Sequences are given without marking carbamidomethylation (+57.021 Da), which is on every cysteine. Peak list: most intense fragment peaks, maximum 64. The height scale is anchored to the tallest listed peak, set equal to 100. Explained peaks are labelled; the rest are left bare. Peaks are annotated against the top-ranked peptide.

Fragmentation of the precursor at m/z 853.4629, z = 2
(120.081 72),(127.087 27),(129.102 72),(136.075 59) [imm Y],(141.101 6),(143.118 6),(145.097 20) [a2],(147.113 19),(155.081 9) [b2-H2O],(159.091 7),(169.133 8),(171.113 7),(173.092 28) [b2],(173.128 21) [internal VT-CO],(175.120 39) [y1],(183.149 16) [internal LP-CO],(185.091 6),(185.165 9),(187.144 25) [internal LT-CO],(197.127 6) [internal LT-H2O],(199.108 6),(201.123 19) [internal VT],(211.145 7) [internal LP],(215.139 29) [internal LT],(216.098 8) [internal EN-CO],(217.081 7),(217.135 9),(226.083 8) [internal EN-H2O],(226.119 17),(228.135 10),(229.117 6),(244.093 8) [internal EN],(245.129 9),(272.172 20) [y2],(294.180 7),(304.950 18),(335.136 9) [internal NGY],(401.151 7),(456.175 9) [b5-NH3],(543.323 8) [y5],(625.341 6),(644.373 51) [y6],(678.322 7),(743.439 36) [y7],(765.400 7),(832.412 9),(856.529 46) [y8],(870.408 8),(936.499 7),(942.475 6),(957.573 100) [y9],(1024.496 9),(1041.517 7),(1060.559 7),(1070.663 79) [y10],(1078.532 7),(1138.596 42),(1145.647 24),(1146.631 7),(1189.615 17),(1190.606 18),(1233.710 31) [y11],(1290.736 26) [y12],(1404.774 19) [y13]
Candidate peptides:
1) TAENGYLTLVTASLPR | high
Precursor mass error: +3.9 ppm
Share of listed intensity explained: 58%
Cleavages seen: 12 of 15
Species: Dreissena polymorpha

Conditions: Origin (species): Dreissena polymorpha. Proteins run briefly into SDS-PAGE, excised as a single band, trypsin digested; peptides analysed by LC-MS/MS on a Q Exactive HF. Digestion of the proteins employed trypsin.